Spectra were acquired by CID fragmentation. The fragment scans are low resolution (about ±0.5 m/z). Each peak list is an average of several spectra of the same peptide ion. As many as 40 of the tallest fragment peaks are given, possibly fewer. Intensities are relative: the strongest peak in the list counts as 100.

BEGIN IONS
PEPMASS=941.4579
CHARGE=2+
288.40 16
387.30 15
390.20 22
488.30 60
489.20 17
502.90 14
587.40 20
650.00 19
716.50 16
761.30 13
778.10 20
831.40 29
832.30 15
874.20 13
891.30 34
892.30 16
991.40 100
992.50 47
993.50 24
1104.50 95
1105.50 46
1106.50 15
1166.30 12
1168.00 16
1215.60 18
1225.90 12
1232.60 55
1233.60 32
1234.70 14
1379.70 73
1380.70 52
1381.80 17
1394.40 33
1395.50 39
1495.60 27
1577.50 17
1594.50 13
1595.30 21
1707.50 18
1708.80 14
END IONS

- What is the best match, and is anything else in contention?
  MEEIFQLC(cam)DEVTVLR
Est. probability: 99%

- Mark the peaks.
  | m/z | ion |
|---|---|
| 288.40 | y2 |
| 387.30 | y3 |
| 390.20 | b3 |
| 488.30 | y4 |
| 489.20 | y4 13C |
| 502.90 | b4 |
| 587.40 | y5 |
| 650.00 | b5 |
| 716.50 | y6 |
| 761.30 | b6-NH3 |
| 778.10 | b6 |
| 831.40 | y7 |
| 832.30 | y7 13C |
| 874.20 | b7-NH3 |
| 891.30 | b7 |
| 892.30 | b7 13C |
| 991.40 | y8 |
| 992.50 | y8 13C |
| 1104.50 | y9 |
| 1105.50 | y9 13C |
| 1166.30 | b9 |
| 1215.60 | y10-NH3 |
| 1232.60 | y10 |
| 1233.60 | y10 13C |
| 1379.70 | y11 |
| 1380.70 | y11 13C |
| 1394.40 | b11 |
| 1495.60 | b12 |
| 1577.50 | b13-NH3 |
| 1594.50 | b13 |
| 1707.50 | b14 |

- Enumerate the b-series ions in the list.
  b3, b4, b5, b6, b7, b9, b11, b12, b13 and b14.

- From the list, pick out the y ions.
  y2, y3, y4, y5, y6, y7, y8, y9, y10 and y11.

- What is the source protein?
  Galactose/methyl galactoside import ATP-binding protein MglA (mglA, P0AAG8), residues 209 to 223.